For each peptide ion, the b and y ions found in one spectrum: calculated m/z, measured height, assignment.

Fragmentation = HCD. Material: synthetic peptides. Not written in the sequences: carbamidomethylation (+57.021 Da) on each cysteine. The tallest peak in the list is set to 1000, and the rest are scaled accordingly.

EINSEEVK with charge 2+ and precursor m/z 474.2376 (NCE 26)
147.1128	300 = y(1)
243.1339	50 = b(2)
246.1812	230 = y(2)
353.1743	100 = y(6)++
375.2238	110 = y(3)
409.7163	40 = y(7)++
504.2664	200 = y(4)
591.2985	530 = y(5)
705.3414	1000 = y(6)

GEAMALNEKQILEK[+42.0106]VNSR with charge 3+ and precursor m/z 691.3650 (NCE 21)
175.1190	30 = y(1)
187.0713	230 = b(2)
258.1085	270 = b(3)
262.1510	50 = y(2)
323.1876	40 = y(5)++
376.1939	230 = y(3)
387.7089	100 = y(6)++
389.1489	90 = b(4)
444.2509	180 = y(7)++
460.1860	100 = b(5)
475.2623	310 = y(4)
500.7929	70 = y(8)++
536.7582	170 = b(10)++
564.8222	20 = y(9)++
573.2701	120 = b(6)
593.3002	290 = b(11)++
628.8697	90 = y(10)++
645.3679	270 = y(5)
649.8423	180 = b(12)++
687.3130	20 = b(7)
693.3910	100 = y(11)++
714.3636	90 = b(13)++
750.4125	520 = y(12)++
774.4105	580 = y(6)
799.4163	220 = b(14)++
806.9545	770 = y(13)++
816.3557	30 = b(8)
842.4730	1000 = y(14)++
848.9506	100 = b(15)++
887.4945	460 = y(7)
905.9720	30 = b(16)++
907.9933	470 = y(15)++
943.5118	610 = y(16)++
944.4506	40 = b(9)
949.4880	20 = b(17)++
1000.5786	70 = y(8)
1072.5092	170 = b(10)
1128.6372	20 = y(9)
1185.5933	160 = b(11)
1298.6772	70 = b(12)
1427.7198	20 = b(13)

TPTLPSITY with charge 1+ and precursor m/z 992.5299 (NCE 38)
182.0812	78 = y(1)
199.1077	1000 = b(2)
283.1288	469 = y(2)
300.1554	828 = b(3)
396.2129	31 = y(3)
413.2395	281 = b(4)
510.2922	16 = b(5)
580.2977	172 = y(5)
597.3243	47 = b(6)